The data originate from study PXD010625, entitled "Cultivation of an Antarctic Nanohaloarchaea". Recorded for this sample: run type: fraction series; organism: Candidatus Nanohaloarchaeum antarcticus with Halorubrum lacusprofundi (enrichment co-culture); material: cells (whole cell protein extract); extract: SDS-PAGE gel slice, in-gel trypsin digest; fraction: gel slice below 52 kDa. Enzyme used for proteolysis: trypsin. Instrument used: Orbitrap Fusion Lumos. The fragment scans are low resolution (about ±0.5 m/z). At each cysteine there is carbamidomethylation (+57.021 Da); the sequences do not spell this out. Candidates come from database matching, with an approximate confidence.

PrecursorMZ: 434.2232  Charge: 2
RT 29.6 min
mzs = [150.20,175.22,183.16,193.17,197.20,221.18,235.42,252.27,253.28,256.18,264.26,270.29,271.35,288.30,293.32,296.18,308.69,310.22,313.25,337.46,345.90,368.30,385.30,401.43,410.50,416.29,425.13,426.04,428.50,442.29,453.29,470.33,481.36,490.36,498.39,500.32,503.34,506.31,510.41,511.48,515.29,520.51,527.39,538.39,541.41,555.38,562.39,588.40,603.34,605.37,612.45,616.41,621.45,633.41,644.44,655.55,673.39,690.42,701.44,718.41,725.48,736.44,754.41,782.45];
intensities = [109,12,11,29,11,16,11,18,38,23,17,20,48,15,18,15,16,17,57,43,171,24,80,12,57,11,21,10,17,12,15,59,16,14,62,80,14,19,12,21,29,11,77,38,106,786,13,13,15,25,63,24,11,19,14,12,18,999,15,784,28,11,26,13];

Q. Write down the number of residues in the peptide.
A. 7 amino acid residues.

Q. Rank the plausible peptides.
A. LRDLGYM (prob. 99%)

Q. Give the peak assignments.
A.
a6	690.42
b5	555.38
b6	718.41
y1	150.20
b3	385.30
a5	527.39
b4	498.39
a4	470.33
y2	313.25
b5-17	538.39
b2-17	253.28
y6	754.41
b3-17	368.30
b2	270.29

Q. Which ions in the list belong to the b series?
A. b2, b3, b4, b5 and b6.